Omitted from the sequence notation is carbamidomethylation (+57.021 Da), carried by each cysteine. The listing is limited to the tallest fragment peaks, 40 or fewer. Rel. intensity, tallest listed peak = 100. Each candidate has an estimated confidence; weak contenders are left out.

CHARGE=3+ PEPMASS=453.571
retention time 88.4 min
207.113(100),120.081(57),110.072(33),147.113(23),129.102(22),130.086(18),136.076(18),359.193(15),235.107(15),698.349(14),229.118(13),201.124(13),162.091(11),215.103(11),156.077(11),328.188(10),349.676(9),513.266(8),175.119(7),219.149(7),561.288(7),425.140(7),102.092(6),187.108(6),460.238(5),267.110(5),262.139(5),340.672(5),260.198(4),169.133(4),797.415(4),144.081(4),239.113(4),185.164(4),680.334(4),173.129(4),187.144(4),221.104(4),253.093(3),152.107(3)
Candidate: SFVDLVHTTPDK (prob. 0.99)
Chemical formula: C61H95N15O20 | Calculated monoisotopic mass: 1357.6878 Da | Matched intensity: 80% | Backbone bonds with an ion: 9 of 11 | Taxon: Caenorhabditis elegans
Interpreted peaks:
* 147.11 = y1
* 262.14 = y2
* 359.19 = y3
* 460.24 = y4
* 561.29 = y5
* 698.35 = y6
* 349.68 = y6++
* 797.42 = y7
* 513.27 = y9++
* 235.11 = b2
* 129.10 = y1-H2O
* 130.09 = y1-NH3
* 680.33 = y6-H2O
* 340.67 = y6-H2O++
* 207.11 = a2
* 187.11 = internal-VD-CO
* 201.12 = internal-DL-CO
* 215.10 = internal-VD
* 221.10 = internal-HT-H2O
* 229.12 = internal-DL
* 239.11 = internal-HT
* 328.19 = internal-VDL
* 110.07 = imm(H)
* 120.08 = imm(F)

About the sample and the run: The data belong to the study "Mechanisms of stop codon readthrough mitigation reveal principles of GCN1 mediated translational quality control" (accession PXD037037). Species in the dataset: Caenorhabditis elegans and Homo sapiens. Cleaved with trypsin. The fragmentation method was HCD, and the measurements were made on Q Exactive HF.